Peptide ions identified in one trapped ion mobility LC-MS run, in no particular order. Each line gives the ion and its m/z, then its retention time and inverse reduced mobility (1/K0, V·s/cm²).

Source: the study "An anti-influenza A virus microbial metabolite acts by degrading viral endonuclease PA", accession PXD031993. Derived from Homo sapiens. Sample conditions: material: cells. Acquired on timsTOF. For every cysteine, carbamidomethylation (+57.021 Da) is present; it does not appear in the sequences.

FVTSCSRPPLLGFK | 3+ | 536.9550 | 47.4 min | 0.792
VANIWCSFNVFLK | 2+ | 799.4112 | 85.2 min | 1.057
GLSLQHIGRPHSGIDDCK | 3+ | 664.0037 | 21.0 min | 0.897
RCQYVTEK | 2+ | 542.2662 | 7.0 min | 0.888
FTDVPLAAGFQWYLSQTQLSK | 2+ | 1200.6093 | 87.4 min | 1.308
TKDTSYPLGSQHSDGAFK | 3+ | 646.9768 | 17.2 min | 0.885
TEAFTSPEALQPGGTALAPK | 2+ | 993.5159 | 50.3 min | 1.165
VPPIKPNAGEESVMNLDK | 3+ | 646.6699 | 38.7 min | 0.861
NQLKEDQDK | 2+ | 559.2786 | 5.4 min | 0.884
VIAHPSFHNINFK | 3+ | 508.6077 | 31.4 min | 0.834
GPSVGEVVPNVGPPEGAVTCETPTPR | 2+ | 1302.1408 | 52.5 min | 1.327
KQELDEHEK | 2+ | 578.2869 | 5.6 min | 0.870
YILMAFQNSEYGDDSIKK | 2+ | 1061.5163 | 53.4 min | 1.288
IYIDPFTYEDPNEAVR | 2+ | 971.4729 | 67.1 min | 1.164
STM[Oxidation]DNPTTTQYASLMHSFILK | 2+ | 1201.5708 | 69.1 min | 1.321
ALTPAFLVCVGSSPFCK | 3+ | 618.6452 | 78.8 min | 0.937
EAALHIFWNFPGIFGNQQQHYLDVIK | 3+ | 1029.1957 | 83.9 min | 1.108
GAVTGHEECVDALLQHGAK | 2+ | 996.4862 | 31.6 min | 1.210
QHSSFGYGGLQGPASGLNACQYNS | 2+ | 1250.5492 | 47.8 min | 1.295
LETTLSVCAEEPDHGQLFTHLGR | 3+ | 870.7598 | 51.7 min | 1.034
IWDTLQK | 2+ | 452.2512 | 29.6 min | 0.827
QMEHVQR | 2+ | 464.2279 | 6.7 min | 0.825
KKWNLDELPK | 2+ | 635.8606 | 27.4 min | 0.957
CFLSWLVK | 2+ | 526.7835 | 75.1 min | 0.887
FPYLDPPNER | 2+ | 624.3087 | 45.5 min | 0.949
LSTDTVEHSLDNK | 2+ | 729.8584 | 23.0 min | 1.057
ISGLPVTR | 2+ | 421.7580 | 24.7 min | 0.797
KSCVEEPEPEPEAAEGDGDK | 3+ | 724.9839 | 14.1 min | 0.865
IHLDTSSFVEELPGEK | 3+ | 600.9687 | 56.6 min | 0.847
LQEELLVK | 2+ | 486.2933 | 33.8 min | 0.862
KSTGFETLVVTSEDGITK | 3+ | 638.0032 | 48.7 min | 0.942
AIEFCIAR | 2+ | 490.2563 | 43.4 min | 0.834
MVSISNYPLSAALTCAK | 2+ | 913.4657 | 66.0 min | 1.161
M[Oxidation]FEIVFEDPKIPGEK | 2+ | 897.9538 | 61.1 min | 1.180
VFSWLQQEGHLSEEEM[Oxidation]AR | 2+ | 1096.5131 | 49.9 min | 1.255
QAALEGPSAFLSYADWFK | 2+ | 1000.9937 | 86.8 min | 1.183
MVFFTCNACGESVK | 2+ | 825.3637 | 47.6 min | 1.083
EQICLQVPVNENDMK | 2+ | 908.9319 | 50.4 min | 1.121
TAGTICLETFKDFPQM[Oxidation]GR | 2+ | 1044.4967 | 52.7 min | 1.258
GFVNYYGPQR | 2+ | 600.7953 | 33.0 min | 0.929
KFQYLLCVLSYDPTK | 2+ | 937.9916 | 71.2 min | 1.160
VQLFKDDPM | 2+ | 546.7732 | 45.1 min | 0.878
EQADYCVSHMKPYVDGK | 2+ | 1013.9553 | 24.3 min | 1.142